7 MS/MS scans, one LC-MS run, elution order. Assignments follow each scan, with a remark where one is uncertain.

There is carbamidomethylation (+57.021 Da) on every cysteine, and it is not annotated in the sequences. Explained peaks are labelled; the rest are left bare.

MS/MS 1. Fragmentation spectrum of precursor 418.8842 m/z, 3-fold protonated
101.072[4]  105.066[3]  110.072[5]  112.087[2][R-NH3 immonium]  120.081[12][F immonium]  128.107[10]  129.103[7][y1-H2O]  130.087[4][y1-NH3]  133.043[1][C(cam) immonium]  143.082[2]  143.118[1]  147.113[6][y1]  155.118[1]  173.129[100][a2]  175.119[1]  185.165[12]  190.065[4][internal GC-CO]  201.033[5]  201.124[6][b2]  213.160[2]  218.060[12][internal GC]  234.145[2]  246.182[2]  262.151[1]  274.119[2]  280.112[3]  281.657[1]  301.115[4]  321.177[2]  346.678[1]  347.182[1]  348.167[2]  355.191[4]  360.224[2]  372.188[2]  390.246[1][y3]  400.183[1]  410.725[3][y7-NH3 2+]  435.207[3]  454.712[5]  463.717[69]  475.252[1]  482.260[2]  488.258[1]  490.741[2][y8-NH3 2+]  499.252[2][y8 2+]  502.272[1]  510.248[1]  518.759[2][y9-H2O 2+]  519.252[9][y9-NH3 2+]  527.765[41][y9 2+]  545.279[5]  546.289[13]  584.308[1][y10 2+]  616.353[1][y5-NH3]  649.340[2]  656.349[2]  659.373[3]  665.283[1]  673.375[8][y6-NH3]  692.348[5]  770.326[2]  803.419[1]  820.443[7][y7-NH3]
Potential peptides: {"SIGCFGSRSRK": 0.90}
Matched intensity: 55%; Cleavages seen: 5 of 10

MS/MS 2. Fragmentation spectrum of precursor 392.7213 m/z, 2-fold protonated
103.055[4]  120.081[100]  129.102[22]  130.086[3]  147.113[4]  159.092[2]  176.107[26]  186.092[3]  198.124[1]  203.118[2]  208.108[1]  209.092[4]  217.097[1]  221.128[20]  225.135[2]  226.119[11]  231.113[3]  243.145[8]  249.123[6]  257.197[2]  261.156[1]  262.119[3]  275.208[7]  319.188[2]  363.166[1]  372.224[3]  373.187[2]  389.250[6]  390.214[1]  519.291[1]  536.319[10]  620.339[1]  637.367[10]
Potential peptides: no reliable match

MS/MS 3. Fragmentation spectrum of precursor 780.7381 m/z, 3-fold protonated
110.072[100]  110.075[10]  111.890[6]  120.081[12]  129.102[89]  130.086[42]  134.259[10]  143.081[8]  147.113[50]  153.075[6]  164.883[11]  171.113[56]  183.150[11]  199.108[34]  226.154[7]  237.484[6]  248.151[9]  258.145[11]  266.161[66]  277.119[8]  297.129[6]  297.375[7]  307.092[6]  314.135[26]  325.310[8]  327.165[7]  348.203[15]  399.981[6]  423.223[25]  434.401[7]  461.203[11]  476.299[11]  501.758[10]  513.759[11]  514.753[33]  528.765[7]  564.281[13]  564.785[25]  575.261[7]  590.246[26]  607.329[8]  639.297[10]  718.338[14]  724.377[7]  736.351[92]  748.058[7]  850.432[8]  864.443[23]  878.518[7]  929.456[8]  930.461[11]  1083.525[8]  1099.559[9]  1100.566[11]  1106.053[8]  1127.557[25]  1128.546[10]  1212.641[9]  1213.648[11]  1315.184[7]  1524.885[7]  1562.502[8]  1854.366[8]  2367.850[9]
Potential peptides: unknown

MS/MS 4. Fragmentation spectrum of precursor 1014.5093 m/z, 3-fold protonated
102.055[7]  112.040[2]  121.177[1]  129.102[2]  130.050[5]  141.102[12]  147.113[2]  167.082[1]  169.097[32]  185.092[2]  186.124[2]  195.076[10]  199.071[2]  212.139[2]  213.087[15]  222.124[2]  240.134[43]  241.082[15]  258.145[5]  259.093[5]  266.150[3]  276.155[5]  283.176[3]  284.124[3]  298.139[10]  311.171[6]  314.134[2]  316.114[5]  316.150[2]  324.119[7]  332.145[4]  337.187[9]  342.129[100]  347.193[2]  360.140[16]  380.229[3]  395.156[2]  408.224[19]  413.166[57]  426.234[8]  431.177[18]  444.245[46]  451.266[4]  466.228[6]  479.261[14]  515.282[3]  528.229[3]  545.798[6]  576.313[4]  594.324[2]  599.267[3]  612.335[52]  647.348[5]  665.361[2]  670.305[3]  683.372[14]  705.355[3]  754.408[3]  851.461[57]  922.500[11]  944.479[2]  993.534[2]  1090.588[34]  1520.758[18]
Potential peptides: unidentified

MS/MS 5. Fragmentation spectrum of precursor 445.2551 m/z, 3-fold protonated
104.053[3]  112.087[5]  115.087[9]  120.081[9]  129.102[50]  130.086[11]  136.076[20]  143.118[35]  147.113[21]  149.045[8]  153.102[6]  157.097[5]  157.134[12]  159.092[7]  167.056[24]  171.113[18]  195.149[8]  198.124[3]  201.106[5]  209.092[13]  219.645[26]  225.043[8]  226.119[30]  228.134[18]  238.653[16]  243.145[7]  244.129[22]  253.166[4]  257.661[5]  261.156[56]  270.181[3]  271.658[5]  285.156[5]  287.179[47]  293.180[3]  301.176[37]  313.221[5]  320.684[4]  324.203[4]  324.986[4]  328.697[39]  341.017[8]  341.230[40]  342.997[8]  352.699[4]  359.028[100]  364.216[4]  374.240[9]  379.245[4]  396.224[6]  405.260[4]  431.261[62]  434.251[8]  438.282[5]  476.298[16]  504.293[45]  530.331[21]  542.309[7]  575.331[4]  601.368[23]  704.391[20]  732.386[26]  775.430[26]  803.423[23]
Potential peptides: no reliable match

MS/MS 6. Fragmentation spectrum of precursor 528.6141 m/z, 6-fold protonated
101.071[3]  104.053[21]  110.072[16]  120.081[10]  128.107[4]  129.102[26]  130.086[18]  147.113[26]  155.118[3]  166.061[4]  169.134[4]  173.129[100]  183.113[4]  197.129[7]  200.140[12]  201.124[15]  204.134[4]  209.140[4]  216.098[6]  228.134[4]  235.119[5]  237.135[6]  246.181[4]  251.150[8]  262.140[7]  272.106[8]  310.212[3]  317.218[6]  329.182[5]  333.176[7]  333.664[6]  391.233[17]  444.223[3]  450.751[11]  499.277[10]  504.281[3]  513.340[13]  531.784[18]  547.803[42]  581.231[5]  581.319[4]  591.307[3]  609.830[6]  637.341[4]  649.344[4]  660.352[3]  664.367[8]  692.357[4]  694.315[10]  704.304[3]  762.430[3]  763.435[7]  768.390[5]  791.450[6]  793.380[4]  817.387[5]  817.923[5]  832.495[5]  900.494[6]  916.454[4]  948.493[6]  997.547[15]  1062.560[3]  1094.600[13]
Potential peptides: not identified

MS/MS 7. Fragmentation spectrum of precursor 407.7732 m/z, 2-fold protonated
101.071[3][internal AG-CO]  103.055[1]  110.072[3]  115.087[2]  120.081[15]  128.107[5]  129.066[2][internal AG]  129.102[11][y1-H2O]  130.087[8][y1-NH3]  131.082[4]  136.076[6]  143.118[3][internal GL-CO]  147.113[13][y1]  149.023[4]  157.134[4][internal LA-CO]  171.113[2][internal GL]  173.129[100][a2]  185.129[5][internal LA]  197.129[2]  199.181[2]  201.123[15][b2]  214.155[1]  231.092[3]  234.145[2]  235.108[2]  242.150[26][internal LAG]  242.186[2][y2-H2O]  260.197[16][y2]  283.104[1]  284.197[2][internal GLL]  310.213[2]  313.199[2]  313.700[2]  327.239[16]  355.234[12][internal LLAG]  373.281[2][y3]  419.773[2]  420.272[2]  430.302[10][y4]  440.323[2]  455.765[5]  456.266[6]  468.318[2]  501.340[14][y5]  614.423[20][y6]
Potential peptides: {"SLLAGLLK": 0.95}
Matched intensity: 74%; Cleavages seen: 6 of 7

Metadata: Organism(s): Mus musculus. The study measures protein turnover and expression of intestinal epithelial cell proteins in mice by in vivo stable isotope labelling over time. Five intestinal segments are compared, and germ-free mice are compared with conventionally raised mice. Digestion protease: trypsin. Fragmentation mode: HCD.